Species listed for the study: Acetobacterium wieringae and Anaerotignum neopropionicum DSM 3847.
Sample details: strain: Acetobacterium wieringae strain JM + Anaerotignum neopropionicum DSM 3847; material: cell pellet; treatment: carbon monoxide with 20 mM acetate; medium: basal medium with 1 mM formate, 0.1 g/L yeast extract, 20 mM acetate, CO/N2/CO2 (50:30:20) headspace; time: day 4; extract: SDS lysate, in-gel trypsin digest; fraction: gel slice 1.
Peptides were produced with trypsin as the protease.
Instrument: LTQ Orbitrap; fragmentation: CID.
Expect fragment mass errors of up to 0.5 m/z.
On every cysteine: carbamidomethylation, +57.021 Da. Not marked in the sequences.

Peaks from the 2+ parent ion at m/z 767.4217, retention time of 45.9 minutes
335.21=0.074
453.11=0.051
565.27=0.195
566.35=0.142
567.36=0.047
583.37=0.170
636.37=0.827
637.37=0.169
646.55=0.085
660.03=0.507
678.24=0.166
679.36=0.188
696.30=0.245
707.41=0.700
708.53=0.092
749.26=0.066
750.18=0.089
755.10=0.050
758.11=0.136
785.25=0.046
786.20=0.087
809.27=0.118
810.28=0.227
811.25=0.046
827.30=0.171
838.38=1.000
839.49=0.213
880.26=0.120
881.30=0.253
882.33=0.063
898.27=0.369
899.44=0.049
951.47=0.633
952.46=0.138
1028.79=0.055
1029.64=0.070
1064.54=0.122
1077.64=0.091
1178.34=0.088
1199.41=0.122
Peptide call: EILNLIMAPGFSTK
Probability: 0.99
Modified residues: none; Intensity explained: 75%; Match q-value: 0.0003
Assignments: 335.21: y3, 453.11: b4-NH3, 565.27: b5-H2O, 583.37: b5, 636.37: y6, 637.37: y6+i, 646.55: y12^2, 678.24: b6-H2O, 679.36: b6-NH3, 696.30: b6, 707.41: y7, 708.53: y7+i, 810.28: b7-NH3, 811.25: b7-NH3+i, 827.30: b7, 838.38: y8, 839.49: y8+i, 898.27: b8, 899.44: b8+i, 951.47: y9, 952.46: y9+i, 1064.54: y10, 1199.41: b11